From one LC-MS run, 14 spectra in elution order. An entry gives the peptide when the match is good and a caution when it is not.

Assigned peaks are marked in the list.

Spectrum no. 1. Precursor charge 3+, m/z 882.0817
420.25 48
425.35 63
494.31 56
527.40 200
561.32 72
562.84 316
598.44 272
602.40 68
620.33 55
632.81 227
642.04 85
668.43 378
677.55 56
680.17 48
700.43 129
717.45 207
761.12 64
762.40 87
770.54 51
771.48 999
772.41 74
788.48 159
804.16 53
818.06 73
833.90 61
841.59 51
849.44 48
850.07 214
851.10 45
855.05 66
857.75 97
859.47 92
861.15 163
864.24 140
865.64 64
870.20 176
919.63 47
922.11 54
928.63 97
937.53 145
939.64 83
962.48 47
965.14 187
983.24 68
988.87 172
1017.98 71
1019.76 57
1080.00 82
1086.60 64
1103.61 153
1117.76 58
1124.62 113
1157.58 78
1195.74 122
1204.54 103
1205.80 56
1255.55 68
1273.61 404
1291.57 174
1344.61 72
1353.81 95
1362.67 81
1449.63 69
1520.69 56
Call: no confident match

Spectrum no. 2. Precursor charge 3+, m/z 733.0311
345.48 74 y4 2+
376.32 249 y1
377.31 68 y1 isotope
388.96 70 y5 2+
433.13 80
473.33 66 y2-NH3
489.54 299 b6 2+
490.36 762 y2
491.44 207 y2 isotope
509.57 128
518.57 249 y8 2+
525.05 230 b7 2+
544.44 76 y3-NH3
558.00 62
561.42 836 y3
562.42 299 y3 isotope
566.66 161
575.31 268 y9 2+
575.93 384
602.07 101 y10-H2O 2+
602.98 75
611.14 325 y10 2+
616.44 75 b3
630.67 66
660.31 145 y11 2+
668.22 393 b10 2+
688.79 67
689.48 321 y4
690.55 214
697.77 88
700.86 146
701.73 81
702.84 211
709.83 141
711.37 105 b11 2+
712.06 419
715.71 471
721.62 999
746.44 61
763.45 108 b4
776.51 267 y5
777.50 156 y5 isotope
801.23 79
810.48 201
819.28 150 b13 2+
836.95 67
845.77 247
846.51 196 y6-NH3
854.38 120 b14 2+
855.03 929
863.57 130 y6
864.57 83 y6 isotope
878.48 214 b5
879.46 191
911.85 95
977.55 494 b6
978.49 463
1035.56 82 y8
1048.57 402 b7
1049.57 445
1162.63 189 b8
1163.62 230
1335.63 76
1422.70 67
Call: (+229.16)-QEEFDVANN(+0.98)GSSQANK(+229.16)
Probability: 0.85
Lower-ranked matches: (+229.16)-QEEFDVAN(+0.98)NGSSQANK(+229.16) - 0.05
Same sequence; the site is what is uncertain.
Formula: C86[13C]8H147N23[15N]2O35
Share of listed intensity explained: 53%
Backbone bonds with an ion: 12 of 15
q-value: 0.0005
Taxon: Homo sapiens

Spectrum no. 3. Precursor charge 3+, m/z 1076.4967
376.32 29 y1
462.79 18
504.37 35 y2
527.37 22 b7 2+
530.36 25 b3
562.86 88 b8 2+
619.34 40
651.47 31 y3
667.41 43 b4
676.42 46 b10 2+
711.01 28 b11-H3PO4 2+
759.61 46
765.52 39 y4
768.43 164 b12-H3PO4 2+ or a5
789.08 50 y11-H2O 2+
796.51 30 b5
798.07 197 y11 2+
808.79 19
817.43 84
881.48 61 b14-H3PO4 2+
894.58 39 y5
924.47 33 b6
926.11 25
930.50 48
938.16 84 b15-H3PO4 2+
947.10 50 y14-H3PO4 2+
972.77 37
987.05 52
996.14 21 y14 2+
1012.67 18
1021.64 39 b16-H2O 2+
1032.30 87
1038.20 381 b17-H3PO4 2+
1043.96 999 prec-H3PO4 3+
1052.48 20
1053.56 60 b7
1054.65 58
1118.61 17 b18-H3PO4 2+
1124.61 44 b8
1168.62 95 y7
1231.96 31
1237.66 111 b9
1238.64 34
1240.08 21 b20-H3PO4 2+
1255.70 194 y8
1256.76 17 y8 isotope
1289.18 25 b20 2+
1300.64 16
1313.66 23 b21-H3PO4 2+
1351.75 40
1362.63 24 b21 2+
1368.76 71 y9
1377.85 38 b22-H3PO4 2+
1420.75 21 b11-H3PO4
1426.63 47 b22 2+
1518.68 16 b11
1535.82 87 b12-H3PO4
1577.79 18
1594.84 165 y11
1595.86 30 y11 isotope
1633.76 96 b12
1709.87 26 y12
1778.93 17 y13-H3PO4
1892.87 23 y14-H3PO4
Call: (+229.16)-NSVHEQEAINS(+79.97)DPELSNC(+57.02)ENFQK(+229.16)
Probability: 0.99
Formula: C126[13C]8H210N35[15N]2O51PS
Share of listed intensity explained: 85%
Backbone bonds with an ion: 18 of 22
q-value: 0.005
Taxon: Homo sapiens

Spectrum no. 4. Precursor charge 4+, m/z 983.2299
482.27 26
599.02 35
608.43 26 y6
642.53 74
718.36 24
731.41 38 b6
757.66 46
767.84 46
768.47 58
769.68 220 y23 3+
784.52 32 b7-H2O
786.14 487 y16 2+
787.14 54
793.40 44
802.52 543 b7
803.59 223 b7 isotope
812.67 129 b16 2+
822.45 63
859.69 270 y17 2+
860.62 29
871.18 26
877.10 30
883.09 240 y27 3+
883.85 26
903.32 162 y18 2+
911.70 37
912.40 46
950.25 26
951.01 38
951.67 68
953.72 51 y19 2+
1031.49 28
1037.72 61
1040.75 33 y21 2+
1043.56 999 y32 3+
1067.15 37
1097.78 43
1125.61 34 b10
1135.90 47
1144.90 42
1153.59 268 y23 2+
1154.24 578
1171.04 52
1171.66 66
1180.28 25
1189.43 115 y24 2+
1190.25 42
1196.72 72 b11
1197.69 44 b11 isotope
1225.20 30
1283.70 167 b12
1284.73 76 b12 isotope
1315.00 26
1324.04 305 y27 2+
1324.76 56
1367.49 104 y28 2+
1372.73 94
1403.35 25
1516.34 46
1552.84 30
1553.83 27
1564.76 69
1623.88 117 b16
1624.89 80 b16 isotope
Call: (+229.16)-AGQGTSAPPEASPTAAPESSTSFPPAPTSGMSHPPPAAR as its M+1 isotope
Probability: 0.30

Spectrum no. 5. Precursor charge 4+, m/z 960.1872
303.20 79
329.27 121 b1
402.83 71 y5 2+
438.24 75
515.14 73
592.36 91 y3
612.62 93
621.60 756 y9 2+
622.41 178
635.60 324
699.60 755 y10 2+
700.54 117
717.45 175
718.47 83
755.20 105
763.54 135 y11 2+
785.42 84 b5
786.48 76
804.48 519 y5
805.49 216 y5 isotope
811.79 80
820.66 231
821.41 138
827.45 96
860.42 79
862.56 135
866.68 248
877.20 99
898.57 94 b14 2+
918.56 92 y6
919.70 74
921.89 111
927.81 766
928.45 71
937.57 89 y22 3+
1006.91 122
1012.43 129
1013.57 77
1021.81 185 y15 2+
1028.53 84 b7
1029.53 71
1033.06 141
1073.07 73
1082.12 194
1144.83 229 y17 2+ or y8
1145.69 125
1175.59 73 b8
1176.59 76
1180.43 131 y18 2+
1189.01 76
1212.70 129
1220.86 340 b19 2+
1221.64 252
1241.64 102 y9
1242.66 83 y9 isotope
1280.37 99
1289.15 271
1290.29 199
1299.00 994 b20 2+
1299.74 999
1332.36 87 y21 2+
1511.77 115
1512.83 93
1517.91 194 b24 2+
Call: (+229.16)-VPTEENEM(+15.99)SSEADMEC(+57.02)LN(+0.98)QRPPENPDTDK(+229.16)
Probability: 0.60
Lower-ranked matches: (+229.16)-VPTEENEM(+15.99)SSEADMEC(+57.02)LNQ(+0.98)RPPENPDTDK(+229.16) - 0.15; (+229.16)-VPTEENEM(+15.99)SSEADMEC(+57.02)LNQRPPEN(+0.98)PDTDK(+229.16) - 0.05; (+229.16)-VPTEENEMSSEADM(+15.99)EC(+57.02)LN(+0.98)QRPPENPDTDK(+229.16) - 0.05
Same sequence; the site is what is uncertain.
Taxon: Homo sapiens

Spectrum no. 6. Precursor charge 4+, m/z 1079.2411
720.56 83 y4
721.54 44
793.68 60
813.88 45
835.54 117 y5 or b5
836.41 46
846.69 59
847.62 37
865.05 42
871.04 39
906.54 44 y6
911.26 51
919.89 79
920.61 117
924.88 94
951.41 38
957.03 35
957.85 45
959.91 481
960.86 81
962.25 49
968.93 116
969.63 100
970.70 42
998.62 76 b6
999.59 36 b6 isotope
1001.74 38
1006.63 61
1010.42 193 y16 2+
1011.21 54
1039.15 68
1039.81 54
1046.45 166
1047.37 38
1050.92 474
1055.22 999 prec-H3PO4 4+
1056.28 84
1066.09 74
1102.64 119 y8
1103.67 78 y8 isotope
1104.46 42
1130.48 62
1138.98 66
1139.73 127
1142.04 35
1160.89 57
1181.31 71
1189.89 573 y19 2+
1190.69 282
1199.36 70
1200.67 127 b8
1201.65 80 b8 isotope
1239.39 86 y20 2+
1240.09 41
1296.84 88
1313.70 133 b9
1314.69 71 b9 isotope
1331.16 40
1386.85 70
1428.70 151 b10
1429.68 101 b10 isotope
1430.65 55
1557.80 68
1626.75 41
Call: (+229.16)-QISYNYSDLDQS(+79.97)NVTEETPEGEEHHPVADTENK(+229.16)
Probability: 0.80
Lower-ranked matches: (+229.16)-QISYNYSDLDQSNVT(+79.97)EETPEGEEHHPVADTENK(+229.16) - 0.05
Same sequence; the site is what is uncertain.
Taxon: Homo sapiens

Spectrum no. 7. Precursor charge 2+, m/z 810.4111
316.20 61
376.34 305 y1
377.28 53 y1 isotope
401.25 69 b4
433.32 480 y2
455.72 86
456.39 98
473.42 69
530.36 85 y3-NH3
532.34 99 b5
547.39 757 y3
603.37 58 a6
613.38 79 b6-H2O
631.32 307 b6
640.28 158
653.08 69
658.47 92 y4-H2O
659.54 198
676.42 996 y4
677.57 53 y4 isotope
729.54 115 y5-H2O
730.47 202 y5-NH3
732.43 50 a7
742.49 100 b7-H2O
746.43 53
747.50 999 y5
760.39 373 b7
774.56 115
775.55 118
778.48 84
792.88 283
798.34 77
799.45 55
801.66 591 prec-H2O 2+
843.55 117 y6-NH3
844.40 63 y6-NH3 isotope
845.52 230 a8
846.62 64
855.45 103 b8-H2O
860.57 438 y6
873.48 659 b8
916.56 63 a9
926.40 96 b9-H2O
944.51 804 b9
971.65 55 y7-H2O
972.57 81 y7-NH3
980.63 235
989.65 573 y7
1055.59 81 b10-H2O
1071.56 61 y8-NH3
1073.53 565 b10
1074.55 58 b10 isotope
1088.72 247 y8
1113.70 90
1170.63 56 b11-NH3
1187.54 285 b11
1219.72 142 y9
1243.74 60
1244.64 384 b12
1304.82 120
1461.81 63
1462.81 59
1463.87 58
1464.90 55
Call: GDEVMVELAENGK(+229.16)
Probability: 0.99
Formula: C65[13C]4H115N16[15N]O25S
Share of listed intensity explained: 83%
Backbone bonds with an ion: 9 of 12
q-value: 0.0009
Taxon: Homo sapiens

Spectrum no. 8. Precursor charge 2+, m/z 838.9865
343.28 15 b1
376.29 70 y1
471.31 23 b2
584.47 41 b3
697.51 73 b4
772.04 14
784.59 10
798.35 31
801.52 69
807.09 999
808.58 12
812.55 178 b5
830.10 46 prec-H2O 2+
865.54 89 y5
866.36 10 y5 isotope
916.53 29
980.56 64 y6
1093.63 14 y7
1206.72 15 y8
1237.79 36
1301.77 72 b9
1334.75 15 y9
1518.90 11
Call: (+229.16)-IQLIN(+0.98)NM(+15.99)LDK(+229.16)
Probability: 0.98
Formula: C68[13C]8H131N15[15N]2O22S
Share of listed intensity explained: 37%
Backbone bonds with an ion: 6 of 9
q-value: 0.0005
Taxon: Homo sapiens

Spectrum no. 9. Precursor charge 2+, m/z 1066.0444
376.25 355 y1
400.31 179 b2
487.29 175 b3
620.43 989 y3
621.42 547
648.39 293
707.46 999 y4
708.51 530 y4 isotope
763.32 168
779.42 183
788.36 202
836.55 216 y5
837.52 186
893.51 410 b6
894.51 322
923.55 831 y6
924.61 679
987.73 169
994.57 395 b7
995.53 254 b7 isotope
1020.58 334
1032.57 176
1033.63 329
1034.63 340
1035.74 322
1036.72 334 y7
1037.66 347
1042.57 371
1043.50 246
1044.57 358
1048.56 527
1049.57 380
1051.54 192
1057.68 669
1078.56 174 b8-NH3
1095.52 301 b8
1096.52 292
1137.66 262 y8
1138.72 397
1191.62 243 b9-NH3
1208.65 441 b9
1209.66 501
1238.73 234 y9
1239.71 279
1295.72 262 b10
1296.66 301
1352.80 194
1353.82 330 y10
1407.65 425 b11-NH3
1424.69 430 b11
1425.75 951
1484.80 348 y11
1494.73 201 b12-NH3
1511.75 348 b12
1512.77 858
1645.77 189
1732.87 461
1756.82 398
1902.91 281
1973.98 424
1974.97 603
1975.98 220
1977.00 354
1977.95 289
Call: (+229.16)-GISC(+57.02)MN(+0.98)TTLSESPFK(+229.16)
Probability: 0.80

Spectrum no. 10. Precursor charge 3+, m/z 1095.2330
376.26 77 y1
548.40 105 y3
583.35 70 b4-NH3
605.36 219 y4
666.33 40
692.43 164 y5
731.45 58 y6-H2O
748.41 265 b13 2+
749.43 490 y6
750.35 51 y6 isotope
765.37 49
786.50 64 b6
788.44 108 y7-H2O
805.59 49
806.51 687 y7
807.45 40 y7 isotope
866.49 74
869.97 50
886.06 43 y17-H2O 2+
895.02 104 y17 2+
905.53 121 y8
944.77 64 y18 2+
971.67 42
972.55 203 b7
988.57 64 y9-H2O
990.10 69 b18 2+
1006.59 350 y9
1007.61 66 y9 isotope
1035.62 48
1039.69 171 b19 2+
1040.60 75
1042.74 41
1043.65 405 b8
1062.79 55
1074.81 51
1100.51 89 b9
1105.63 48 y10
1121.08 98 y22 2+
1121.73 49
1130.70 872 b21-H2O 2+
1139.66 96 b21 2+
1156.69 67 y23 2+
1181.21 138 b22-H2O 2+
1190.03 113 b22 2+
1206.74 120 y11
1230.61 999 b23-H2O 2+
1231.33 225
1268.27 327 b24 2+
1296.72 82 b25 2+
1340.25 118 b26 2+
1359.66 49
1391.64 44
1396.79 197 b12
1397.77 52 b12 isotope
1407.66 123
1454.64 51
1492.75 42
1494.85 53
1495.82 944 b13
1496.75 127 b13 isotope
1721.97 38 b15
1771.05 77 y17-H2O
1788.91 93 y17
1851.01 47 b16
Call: (+229.16)-N(+0.98)GVVDAWAGPAQVPEEGAVTVTVGGSGGDK(+229.16)
Probability: 0.90
Formula: C137[13C]8H229N35[15N]2O49
Share of listed intensity explained: 88%
Backbone bonds with an ion: 19 of 29
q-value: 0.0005
Taxon: Homo sapiens

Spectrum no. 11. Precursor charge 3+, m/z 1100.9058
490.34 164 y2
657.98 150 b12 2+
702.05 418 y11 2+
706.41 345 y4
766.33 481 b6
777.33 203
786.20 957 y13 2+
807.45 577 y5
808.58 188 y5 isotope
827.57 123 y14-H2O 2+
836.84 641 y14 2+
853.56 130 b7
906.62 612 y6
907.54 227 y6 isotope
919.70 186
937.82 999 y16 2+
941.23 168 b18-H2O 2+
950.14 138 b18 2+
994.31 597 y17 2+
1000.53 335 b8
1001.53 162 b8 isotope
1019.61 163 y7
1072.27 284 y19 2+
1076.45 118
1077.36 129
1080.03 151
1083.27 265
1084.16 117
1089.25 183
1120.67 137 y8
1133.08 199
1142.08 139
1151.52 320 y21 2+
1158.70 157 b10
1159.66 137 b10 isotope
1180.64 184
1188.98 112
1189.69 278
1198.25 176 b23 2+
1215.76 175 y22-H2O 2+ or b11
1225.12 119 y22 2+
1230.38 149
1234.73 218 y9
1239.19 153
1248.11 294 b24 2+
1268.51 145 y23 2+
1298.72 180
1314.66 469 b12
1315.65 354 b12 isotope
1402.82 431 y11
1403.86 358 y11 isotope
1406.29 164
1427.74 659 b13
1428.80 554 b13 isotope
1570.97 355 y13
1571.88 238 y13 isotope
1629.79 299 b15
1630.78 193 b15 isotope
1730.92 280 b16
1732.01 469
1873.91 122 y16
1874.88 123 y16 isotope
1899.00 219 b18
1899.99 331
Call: (+229.16)-SSSAGFSFGTGVIN(+0.98)STPAPANTIVTSENK(+229.16)
Probability: 0.85
Formula: C138[13C]8H232N34[15N]2O50
Share of listed intensity explained: 79%
Backbone bonds with an ion: 16 of 28
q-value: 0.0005
Taxon: Homo sapiens

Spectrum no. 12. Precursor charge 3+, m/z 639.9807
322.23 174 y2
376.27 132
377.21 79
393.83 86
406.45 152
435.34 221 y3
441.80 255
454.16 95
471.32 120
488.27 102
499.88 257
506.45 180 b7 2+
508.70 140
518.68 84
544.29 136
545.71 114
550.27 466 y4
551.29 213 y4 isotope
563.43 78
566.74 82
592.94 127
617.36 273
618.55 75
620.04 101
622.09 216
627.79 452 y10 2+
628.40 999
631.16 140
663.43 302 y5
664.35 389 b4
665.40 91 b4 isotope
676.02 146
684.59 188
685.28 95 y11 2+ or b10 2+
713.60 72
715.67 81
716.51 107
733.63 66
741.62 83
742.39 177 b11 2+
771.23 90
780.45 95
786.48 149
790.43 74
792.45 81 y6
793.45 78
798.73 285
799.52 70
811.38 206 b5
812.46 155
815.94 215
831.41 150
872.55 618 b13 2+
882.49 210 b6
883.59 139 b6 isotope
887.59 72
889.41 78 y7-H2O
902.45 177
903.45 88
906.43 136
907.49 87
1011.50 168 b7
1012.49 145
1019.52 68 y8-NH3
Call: (+229.16)-M(+15.99)ATDFAEN(+0.98)ELDLFR
Probability: 0.55
Lower-ranked matches: (+229.16)-M(+15.99)ATDFAENELDLFR as its M+1 isotope - 0.35
The extra dalton could be deamidation or an isotope peak.
Taxon: Homo sapiens

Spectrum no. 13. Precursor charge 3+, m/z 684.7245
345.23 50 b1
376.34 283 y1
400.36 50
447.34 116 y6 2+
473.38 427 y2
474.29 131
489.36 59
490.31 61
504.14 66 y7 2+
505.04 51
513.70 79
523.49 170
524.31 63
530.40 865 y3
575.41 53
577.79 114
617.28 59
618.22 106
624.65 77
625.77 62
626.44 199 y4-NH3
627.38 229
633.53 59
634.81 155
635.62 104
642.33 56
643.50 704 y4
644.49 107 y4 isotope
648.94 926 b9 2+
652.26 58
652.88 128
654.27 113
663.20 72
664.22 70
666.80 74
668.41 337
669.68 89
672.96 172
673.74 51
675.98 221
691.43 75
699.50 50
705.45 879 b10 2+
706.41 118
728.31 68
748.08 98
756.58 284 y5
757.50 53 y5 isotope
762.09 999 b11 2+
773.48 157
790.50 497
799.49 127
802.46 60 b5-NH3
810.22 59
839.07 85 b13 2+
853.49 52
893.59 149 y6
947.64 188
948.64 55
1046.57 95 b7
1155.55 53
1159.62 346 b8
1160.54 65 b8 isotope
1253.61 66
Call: (+229.16)-N(+0.98)EVDMQVLHLLGPK(+229.16)
Probability: 0.98
Formula: C86[13C]8H156N20[15N]2O26S
Share of listed intensity explained: 59%
Backbone bonds with an ion: 8 of 13
Taxon: Homo sapiens

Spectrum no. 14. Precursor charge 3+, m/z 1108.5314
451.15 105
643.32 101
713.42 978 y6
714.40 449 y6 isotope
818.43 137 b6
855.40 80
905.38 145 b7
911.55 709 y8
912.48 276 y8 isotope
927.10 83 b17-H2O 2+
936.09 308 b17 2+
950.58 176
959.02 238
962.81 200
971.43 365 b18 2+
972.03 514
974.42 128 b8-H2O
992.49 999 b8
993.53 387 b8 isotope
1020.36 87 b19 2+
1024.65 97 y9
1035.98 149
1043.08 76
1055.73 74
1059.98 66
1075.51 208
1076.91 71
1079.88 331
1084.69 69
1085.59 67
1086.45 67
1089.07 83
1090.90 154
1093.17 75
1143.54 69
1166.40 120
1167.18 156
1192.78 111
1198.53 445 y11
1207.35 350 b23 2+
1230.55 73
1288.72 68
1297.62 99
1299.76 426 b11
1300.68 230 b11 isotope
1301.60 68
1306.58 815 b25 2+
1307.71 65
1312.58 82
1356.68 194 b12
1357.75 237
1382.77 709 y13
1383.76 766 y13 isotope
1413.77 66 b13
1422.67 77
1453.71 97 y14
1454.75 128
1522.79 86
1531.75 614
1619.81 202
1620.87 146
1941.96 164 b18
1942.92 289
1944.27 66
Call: (+229.16)-SMSGPESSPPIGGPC(+57.02)EAAPSSSLPTPPQQPF
Probability: 0.90
Formula: C141[13C]4H224N35[15N]O49S2
Share of listed intensity explained: 62%
Backbone bonds with an ion: 13 of 30
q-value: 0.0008
Taxon: Homo sapiens
Cleavage: one end was not made by the enzyme

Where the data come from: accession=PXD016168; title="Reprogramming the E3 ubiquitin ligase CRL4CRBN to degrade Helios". The sample analysed here came from Homo sapiens. Recorded for this sample: run type: fraction series; strain: Jurkat; material: cells; health: T-cell acute lymphoblastic leukemia cell line; time: 4 hours; tmt channels: vehicle (DMSO) x3, ALV1 1 µM, ALV2 1 µM; fraction: 23. Digest: trypsin. These are CID spectra acquired on Orbitrap Fusion Lumos. Expect fragment mass errors of up to 0.5 m/z.